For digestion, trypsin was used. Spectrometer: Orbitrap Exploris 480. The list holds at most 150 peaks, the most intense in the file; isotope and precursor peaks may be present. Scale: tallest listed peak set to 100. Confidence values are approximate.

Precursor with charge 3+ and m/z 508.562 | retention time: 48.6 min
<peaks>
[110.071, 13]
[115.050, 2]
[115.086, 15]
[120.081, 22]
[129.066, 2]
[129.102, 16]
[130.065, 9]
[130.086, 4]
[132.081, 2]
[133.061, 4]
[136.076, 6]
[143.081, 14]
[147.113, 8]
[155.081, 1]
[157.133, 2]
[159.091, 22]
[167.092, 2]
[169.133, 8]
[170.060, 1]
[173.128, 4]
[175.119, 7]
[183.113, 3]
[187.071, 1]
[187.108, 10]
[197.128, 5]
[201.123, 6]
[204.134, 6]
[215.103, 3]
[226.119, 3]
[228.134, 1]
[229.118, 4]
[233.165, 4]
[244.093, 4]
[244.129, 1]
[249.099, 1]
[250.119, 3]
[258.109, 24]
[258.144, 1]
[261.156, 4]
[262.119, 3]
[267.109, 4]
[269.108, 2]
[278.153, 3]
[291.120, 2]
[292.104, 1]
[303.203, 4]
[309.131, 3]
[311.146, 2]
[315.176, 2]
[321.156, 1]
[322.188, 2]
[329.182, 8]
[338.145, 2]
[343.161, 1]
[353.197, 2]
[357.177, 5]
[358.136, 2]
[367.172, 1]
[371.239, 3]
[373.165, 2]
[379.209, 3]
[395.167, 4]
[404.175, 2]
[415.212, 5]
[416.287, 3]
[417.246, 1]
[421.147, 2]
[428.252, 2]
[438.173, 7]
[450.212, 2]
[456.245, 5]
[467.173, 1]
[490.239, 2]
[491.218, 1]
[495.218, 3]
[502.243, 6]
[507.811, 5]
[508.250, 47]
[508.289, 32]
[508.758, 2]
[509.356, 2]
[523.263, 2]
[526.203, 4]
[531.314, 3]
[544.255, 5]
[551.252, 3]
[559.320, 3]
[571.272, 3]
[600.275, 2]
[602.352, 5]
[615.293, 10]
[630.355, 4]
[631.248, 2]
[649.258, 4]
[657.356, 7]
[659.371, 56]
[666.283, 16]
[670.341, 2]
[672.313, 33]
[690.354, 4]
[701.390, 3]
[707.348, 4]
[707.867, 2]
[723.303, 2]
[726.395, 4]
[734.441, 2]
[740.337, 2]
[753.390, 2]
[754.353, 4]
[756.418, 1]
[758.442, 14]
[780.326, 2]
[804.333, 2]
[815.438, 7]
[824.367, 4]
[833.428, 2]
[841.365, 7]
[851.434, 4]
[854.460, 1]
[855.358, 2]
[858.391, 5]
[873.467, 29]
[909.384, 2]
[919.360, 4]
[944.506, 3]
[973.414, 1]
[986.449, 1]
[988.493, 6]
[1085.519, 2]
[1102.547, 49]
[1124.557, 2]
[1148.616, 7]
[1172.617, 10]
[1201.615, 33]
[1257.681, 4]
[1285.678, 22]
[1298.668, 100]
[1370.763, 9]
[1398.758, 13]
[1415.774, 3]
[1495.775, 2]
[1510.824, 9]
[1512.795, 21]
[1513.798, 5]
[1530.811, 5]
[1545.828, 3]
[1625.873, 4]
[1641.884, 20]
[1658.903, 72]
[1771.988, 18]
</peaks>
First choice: GNHELDWGAEHMK, firm
Modified residues: none; Elemental formula: C65H94N20O21S; Monoisotopic mass: 1522.6623 Da; Share of listed intensity explained: 15%; Cleavages seen: 10 of 12; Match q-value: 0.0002; Neutral mass: 1522.664 Da; Specificity: one end was not made by the enzyme; Residues whose order the peaks leave open: G1-H3
Explained peaks: 672.31 [y6], 159.09 [immonium W], 129.10 [y1-H2O], 666.28 [b6], 110.07 [immonium H], 615.29 [y5], 147.11 [y1], 841.37 [y7-NH3], 438.17 [b4], 544.26 [y4], 858.39 [y7], 415.21 [y3], 130.09 [y1-NH3], 649.26 [b6-NH3], 309.13 [b3], 278.15 [y2], 551.25 [b5], 523.26 [a5], 291.12 [b3-H2O], 421.15 [b4-NH3], 909.38 [b8], 292.10 [b3-NH3], 973.41 [y8]